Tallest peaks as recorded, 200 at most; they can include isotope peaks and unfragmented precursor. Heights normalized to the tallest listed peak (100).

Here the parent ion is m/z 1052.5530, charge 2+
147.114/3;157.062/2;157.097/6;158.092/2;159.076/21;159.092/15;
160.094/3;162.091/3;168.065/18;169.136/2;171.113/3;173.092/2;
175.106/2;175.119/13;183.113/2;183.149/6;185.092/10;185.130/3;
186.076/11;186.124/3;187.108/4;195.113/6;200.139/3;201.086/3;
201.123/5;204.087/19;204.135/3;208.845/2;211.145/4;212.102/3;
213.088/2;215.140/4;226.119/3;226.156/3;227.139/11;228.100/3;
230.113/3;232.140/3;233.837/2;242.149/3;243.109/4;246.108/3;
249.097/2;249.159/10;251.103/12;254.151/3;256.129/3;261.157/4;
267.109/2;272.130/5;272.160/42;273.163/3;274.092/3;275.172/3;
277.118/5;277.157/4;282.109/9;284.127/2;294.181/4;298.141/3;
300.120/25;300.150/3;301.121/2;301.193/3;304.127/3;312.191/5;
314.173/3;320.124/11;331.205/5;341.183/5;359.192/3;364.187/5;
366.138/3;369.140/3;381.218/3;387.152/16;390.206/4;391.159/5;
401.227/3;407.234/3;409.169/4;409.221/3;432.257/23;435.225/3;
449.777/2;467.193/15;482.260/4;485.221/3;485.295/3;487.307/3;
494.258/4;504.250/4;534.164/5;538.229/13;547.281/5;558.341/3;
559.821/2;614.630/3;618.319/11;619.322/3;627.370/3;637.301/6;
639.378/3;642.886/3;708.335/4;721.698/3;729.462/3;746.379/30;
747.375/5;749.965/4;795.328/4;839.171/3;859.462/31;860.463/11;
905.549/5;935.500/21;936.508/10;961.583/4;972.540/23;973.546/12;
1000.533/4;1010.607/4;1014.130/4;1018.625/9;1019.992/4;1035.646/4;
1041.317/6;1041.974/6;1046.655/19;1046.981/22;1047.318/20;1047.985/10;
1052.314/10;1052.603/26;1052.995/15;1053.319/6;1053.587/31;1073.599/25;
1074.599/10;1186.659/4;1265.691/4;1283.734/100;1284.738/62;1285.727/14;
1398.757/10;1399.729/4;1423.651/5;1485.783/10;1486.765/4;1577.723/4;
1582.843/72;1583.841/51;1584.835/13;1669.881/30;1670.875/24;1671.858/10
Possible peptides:
- SALYSPSDPLTLLQADTVRG, 0.99
Mods: none | Theoretical neutral mass: 2103.0848 Da | Matched intensity: 56% | Bonds covered: 17 of 19 | Protein: Sulfhydryl oxidase 1 (QSOX1, O00391) | Protein positions: 33-52 | Observed mass: 2103.091 Da | Residues whose order the peaks leave open: S1-A2, R19-G20
Fragment assignments: 1283.734 is y12+, 1582.843 is y15+, 1284.738 is y12+ isotope, 1583.841 is y15+ isotope, 272.160 is b3+, 859.462 is y8+, 1669.881 is y16+, 746.379 is y7+, 1073.599 is y10+, 300.120 is internal-PSD, 1670.875 is y16+ isotope, 972.540 is y9+, 432.257 is y4+, 159.076 is b2+, 387.152 is internal-SPSD, 1584.835 is y15+ 2nd isotope, 973.546 is y9+ isotope, 251.103 is internal-YS, 618.319 is y6+, 860.463 is y8+ isotope, 1074.599 is y10+ isotope, 1398.757 is y13+, 249.159 is internal-LY-CO, 1485.783 is y14+, 185.092 is internal-SP, 282.109 is internal-PSD-H2O, 157.097 is internal-SP-CO, 183.149 is internal-PL-CO, 547.281 is y5+, 312.191 is internal-PLT, 331.205 is y3+, 201.123 is internal-TV, 364.187 is internal-LYS, 211.145 is internal-PL, 277.157 is internal-LY, 1486.765 is b14+, 294.181 is internal-PLT-H2O, 504.250 is b5-H2O+, 1000.533 is y19-NH3++, 215.140 is internal-LT, 1186.659 is y11+, 232.140 is y2+, 435.225 is b4+, 619.322 is y6+ isotope, 273.163 is b3+ isotope, 185.130 is internal-AL, 242.149 is internal-LQ, 254.151 is b3-H2O+, 301.121 is internal-PSD isotope, 183.113 is internal-TV-H2O, 213.088 is internal-DP

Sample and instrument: In terms of species, the sample is from Homo sapiens. Sample details: strain: primary adipose-derived stem cells; medium: StemPro E8 serum- and albumin-free medium; time: 24 h preconditioning; method: nanoUPLC C18 reversed phase, Q Exactive Plus, positive mode, label-free. The fragmentation method was HCD.